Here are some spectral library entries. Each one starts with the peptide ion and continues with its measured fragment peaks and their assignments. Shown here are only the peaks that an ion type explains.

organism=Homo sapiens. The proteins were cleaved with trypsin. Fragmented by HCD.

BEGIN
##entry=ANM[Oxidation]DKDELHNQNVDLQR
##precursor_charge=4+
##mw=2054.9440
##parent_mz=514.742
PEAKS
531.288 | 100 y4+; 416.261 | 47 y3+; 713.805 | 30 b12++; 303.177 | 25 y2+; 656.783 | 16 b11++; 175.119 | 15 y1+; 110.071 | 13 immonium H; 592.753 | 11 b10++; 705.292 | 10 b12-NH3++; 286.151 | 10 y2-NH3+
101.071 | 8 immonium Q; 186.088 | 8 b2+; 630.357 | 8 y5+; 648.274 | 7 b11-NH3++; 535.732 | 5 b9++; 251.150 | 5 internal LH; 169.060 | 5 b2-NH3+; 933.394 | 5 b8+; 744.398 | 5 y6+; 269.125 | 4 b3-CH4SO+
158.093 | 3 a2+; 243.110 | 3 internal NQ; 448.153 | 3 b4+; 562.287 | 3 y9++
END
Probability: 99%

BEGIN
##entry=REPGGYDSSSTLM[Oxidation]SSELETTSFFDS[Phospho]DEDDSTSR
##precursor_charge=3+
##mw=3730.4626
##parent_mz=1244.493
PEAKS
1250.559 | 100 b12+; 1255.470 | 92 y11-H3PO4+; 1108.401 | 72 y10-H3PO4+; 775.335 | 63 b7+; 1691.656 | 61 y15-H3PO4+; 1490.573 | 61 y13-H3PO4+ iso1; 286.150 | 55 b2+; 450.228 | 52 y4+; 1137.469 | 51 b11+; 1489.566 | 50 y13-H3PO4+
1397.574 | 49 b13+; 1353.443 | 49 y11+; 809.336 | 46 y7+; 1587.557 | 45 y13+; 1036.434 | 45 b10+; 1500.525 | 43 y12+; 699.303 | 42 b13++; 1590.618 | 40 y14-H3PO4+; 1403.553 | 39 y12-H3PO4+ iso1; 949.405 | 38 b9+
1402.553 | 37 y12-H3PO4+; 1789.659 | 35 y15+; 1820.714 | 35 y16-H3PO4+; 1700.711 | 33 b16+; 565.260 | 29 y5+; 1091.344 | 27 y9+; 1484.649 | 27 b14+; 993.384 | 27 y9-H3PO4+; 1206.390 | 26 y10+; 841.864 | 26 b16-H2O++
1018.431 | 25 b10-H2O+; 616.788 | 23 b12-H2O++; 1119.482 | 23 b11-H2O+; 660.310 | 23 b6+; 680.296 | 22 y6+; 175.120 | 21 y1+; 262.154 | 20 y2+; 777.320 | 20 b15-H2O++; 626.289 | 20 b12++ iso1; 1942.839 | 20 b18+
742.821 | 20 b14++; 1571.652 | 19 b15+; 625.790 | 18 b12++; 924.359 | 17 y8+
END
Probability: 99%

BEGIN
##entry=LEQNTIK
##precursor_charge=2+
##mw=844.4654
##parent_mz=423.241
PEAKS
215.139 | 100 a2+; 732.389 | 97 y6+; 603.346 | 78 y5+; 586.320 | 46 y5-NH3+; 243.134 | 33 b2+; 585.335 | 26 y5-H2O+; 714.378 | 25 y6-H2O+; 147.113 | 24 y1+; 475.287 | 20 y4+; 129.102 | 18 y1-H2O+
361.245 | 14 y3+; 344.156 | 12 internal QNT; 260.196 | 11 y2+; 130.086 | 11 y1-NH3+; 326.146 | 10 internal QNT-H2O; 243.109 | 7 internal QN; 568.268 | 7 b5-H2O+; 473.198 | 6 internal EQNT; 457.240 | 6 internal QNTI; 240.098 | 5 internal EQ-H2O
258.108 | 4 internal EQ; 216.098 | 4 internal NT; 458.264 | 4 y4-NH3+; 354.141 | 3 internal EQN-H2O; 311.172 | 3 internal NTI-H2O; 371.193 | 3 b3+; 329.181 | 2 internal NTI; 372.151 | 2 internal EQN
END
Probability: 99%